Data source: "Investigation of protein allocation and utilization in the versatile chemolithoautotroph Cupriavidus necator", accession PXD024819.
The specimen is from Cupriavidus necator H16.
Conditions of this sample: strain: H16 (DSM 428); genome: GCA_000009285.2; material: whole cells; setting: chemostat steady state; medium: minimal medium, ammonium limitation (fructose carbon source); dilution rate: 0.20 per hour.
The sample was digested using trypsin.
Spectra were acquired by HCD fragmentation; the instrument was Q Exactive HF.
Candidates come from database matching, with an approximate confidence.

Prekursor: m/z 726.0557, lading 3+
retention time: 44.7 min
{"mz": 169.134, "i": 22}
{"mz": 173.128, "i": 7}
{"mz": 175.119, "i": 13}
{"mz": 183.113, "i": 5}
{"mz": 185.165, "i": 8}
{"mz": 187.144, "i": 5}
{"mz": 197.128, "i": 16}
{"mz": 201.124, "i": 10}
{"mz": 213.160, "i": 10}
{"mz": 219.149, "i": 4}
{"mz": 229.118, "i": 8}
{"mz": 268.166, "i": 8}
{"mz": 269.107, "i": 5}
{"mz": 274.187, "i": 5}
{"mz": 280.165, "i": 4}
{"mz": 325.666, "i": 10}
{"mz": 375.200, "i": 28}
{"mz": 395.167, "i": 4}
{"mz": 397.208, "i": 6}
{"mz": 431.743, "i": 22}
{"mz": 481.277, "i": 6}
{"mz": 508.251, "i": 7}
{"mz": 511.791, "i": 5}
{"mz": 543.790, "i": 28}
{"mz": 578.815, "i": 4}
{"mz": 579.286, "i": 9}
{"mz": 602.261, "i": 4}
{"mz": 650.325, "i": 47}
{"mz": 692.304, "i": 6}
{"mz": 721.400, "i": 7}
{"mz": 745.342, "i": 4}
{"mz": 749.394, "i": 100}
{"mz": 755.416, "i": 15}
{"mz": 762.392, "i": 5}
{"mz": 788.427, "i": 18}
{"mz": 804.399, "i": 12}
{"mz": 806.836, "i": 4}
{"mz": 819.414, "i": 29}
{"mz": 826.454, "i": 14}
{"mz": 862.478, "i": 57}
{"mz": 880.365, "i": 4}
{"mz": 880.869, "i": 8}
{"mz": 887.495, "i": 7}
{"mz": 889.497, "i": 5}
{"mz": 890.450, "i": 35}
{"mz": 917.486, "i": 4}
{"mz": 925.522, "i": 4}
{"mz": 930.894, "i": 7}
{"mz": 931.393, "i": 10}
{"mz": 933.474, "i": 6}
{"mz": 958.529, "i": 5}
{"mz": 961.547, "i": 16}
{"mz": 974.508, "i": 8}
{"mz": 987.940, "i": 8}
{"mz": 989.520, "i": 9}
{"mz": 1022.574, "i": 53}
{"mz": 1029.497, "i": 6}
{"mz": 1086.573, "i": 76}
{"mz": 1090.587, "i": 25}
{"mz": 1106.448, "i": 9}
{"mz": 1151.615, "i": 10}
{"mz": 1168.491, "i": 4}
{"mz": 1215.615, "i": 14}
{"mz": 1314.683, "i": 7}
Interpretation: HAGEIAAVIVEPVAGNM[Oxidation]NLVR
Probability correct: 99%
Modified residues: oxidation on M17; Calculated mass: 2175.1470 Da; Intensity explained: 81%; Backbone bonds with an ion: 14 of 20; Protein match: Glutamate-1-semialdehyde 2,1-aminomutase (hemL, Q0KDN9); Stretches of unproven order: H1-E4, N16-L19
Matched peaks: int PV-CO = 169.134; y1 = 175.119; int VI-CO = 185.165; int PV = 197.128; int VE-CO = 201.124; int VI = 213.160; int VE = 229.118; int PVA = 268.166; y2 = 274.187; b7(2+) = 325.666; b8(2+) = 375.200; b4 = 395.167; int EPVA = 397.208; b9(2+) = 431.743; b10(2+) = 481.277; b5 = 508.251; y10-CH4SO(2+) = 511.791; y10(2+) = 543.790; b6 = 579.286; b7 = 650.325; a8 = 721.400; b8 = 749.394; y14-NH3(2+) = 755.416; y6 = 762.392; y7 = 819.414; y8-CH4SO = 826.454; b9 = 862.478; y8 = 890.450; y9-CH4SO = 925.522; b10 = 961.547; y9 = 989.520; y10-CH4SO = 1022.574; y10 = 1086.573; b11 = 1090.587; y11-CH4SO = 1151.615; y11 = 1215.615; y12 = 1314.683